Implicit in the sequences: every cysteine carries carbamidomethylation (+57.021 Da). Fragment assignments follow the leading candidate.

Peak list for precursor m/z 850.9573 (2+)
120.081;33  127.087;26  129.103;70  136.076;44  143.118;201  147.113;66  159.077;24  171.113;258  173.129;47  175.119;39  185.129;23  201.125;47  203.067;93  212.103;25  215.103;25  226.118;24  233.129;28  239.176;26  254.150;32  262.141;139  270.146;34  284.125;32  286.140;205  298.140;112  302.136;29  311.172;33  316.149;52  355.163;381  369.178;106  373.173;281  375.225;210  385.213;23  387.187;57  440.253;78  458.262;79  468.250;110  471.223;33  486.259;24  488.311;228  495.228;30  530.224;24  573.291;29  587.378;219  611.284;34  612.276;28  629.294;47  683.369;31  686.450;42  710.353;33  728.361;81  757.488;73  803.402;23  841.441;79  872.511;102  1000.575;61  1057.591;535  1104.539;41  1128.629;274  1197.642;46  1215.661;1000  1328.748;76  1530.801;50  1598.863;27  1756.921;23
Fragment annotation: 147.113 = y1; 262.141 = y2; 375.225 = y3; 488.311 = y4; 587.378 = y5; 686.450 = y6; 757.488 = y7; 872.511 = y8; 1000.575 = y9; 1057.591 = y10; 1128.629 = y11; 1215.661 = y12; 1328.748 = y13; 1530.801 = y15; 171.113 = b2; 286.140 = b3; 373.173 = b4; 486.259 = b5; 573.291 = b6; 129.103 = y1-H2O; 1197.642 = y12-H2O; 355.163 = b4-H2O; 468.250 = b5-H2O; 143.118 = a2; 458.262 = a5; 159.077 = int. SA; 173.129 = int. SI-CO; 201.125 = int. SI; 203.067 = int. DS; 215.103 = int. VD; 284.125 = int. VDS-H2O; 298.140 = int. DSI-H2O; 302.136 = int. VDS; 316.149 = int. DSI
Best match: AVDSISAGQDAVVILDK
Est. probability: 99%
Mods: none | Protein's organism: Enterobacter cloacae | Observed mass: 1699.900 Da | Residues the ladder does not order: A1-V2

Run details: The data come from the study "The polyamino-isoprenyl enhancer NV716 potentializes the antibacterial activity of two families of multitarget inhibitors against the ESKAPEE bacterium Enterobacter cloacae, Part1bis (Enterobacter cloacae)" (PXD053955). The sample was sourced from Enterobacter cloacae. Recorded for this sample: strain: ATCC 23355; material: cell lysate; extract: streptavidin enrichment of click-labelled proteins. Enzyme used for proteolysis: trypsin. Tandem mass spectra were obtained on Q Exactive Plus. Peaks come from MaxQuant's processed lists, in which most multiply charged fragments are given as 1+.